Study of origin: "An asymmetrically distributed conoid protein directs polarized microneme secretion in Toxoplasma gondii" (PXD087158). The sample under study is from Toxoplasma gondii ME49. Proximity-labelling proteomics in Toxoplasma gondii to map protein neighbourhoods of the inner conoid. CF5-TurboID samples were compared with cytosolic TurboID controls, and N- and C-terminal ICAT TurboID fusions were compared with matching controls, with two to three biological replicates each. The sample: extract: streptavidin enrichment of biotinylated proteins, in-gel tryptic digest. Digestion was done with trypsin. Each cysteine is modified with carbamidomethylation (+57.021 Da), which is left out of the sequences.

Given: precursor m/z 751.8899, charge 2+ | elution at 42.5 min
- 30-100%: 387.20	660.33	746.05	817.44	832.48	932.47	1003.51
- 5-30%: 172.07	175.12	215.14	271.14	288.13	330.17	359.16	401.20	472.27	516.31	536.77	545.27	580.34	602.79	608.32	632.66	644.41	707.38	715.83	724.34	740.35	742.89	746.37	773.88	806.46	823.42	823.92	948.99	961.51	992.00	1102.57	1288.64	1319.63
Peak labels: {"y(1)": 175.12, "y(7)": 817.44, "y(8)": 932.47, "y(9)": 1003.51, "y(10)": 1102.57, "y(12)": 1288.64, "b(2)": 215.14, "b(3)": 330.17, "b(4)": 401.20, "parent-18(2+)": 742.89}
Ranking:
1. ITDAVADPLTTTER: 99%
Chemical formula: C63H107N17O25 | Theoretical neutral mass: 1501.7624 Da | Explained intensity: 38% | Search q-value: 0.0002 | Organism: Toxoplasma gondii | Residues the ladder does not order: I1-T2, P8-E13